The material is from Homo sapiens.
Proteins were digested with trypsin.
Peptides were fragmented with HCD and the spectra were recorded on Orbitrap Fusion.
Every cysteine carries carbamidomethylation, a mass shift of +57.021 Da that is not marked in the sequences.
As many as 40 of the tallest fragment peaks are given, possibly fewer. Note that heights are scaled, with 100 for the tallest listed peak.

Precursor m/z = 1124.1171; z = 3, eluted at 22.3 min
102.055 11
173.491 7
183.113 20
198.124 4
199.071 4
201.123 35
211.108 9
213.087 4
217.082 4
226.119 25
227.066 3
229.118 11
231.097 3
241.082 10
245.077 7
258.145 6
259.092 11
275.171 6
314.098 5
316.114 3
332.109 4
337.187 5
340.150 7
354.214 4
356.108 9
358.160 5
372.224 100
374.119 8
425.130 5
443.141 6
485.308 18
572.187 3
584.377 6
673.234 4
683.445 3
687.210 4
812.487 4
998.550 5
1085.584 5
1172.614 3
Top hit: unidentified